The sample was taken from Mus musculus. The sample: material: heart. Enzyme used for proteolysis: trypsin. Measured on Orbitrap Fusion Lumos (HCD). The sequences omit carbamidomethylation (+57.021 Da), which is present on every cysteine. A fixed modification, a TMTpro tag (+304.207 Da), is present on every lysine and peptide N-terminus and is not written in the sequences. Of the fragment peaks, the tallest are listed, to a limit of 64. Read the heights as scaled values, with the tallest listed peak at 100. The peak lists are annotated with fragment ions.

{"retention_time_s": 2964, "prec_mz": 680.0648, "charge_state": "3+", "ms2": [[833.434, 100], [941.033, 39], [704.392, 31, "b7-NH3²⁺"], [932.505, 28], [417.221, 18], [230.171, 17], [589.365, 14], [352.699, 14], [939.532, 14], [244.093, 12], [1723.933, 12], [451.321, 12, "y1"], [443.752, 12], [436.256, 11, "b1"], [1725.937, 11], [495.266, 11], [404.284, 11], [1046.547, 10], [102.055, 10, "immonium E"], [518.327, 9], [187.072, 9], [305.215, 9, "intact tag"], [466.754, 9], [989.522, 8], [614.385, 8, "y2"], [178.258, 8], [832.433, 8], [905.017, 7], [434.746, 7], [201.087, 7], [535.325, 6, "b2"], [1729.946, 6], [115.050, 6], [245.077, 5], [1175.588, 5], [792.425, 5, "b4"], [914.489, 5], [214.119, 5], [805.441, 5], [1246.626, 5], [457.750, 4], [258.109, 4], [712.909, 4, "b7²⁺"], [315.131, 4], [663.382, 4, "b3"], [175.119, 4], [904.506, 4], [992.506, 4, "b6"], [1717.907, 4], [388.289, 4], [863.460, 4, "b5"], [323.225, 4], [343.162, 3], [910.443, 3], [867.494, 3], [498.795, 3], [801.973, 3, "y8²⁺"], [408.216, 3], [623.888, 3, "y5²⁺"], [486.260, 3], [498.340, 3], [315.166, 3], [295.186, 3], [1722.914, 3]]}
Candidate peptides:
- MVQEAEKYK (99%)
Mods: only the fixed ones | From protein: Heat shock cognate 71 kDa protein (Hspa8, P63017) | Protein's organism: Mus musculus | Residues the ladder does not order: none